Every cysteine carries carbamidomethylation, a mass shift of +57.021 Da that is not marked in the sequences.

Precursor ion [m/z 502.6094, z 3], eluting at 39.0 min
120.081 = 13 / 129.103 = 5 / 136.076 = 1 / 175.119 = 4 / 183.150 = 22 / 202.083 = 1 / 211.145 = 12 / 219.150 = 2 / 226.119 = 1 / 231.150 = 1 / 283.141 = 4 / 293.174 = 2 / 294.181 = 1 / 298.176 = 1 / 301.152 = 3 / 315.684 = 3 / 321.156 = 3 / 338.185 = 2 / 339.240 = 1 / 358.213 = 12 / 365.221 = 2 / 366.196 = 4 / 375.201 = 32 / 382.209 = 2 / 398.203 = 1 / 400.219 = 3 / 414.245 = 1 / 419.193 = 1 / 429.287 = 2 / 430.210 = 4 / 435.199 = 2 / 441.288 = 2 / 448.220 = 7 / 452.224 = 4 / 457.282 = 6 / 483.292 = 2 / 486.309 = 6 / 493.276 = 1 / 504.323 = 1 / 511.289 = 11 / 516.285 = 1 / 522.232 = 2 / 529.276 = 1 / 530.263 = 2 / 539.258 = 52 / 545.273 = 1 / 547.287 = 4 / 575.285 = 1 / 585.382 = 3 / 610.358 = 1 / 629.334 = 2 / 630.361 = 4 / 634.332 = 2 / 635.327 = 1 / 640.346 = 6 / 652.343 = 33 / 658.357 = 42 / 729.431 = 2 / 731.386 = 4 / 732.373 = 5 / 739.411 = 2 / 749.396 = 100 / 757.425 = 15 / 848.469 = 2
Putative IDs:
1. GDKPIFVPLSNYR [0.99]
Mods: none
Elemental formula: C70H108N18O19
Backbone bonds with an ion: 10 of 12
Order not shown by the fragments: G1-K3
Identified fragments:
120.081 = 13 Imm-F / 129.103 = 5 unassigned / 136.076 = 1 Imm-Y / 175.119 = 4 y1 / 183.150 = 22 int(PI-CO) / 202.083 = 1 int(SN) / 211.145 = 12 int(PI) / 219.150 = 2 unassigned / 226.119 = 1 unassigned / 231.150 = 1 unassigned / 283.141 = 4 b3-H2O / 293.174 = 2 unassigned / 294.181 = 1 unassigned / 298.176 = 1 int(PLS) / 301.152 = 3 b3 / 315.684 = 3 unassigned / 321.156 = 3 y2-NH3 / 338.185 = 2 y2 / 339.240 = 1 int(KPI) / 358.213 = 12 int(PIF) / 365.221 = 2 unassigned / 366.196 = 4 y6-H2O 2+ / 375.201 = 32 y6 2+ / 382.209 = 2 unassigned / 398.203 = 1 b4 / 400.219 = 3 unassigned / 414.245 = 1 unassigned / 419.193 = 1 unassigned / 429.287 = 2 unassigned / 430.210 = 4 unassigned / 435.199 = 2 y3-NH3 / 441.288 = 2 unassigned / 448.220 = 7 unassigned / 452.224 = 4 y3 / 457.282 = 6 int(PIFV) / 483.292 = 2 a5 / 486.309 = 6 int(KPIF) / 493.276 = 1 b5-H2O / 504.323 = 1 unassigned / 511.289 = 11 b5 / 516.285 = 1 unassigned / 522.232 = 2 y4-NH3 / 529.276 = 1 unassigned / 530.263 = 2 unassigned / 539.258 = 52 y4 / 545.273 = 1 unassigned / 547.287 = 4 unassigned / 575.285 = 1 int(PLSNY) / 585.382 = 3 unassigned / 610.358 = 1 unassigned / 629.334 = 2 unassigned / 630.361 = 4 a6 / 634.332 = 2 y5-H2O / 635.327 = 1 unassigned / 640.346 = 6 b6-H2O / 652.343 = 33 y5 / 658.357 = 42 b6 / 729.431 = 2 a7 / 731.386 = 4 y6-H2O / 732.373 = 5 y6-NH3 / 739.411 = 2 b7-H2O / 749.396 = 100 y6 / 757.425 = 15 b7 / 848.469 = 2 y7

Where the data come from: The sample comes from Homo sapiens. Fragmentation type: HCD.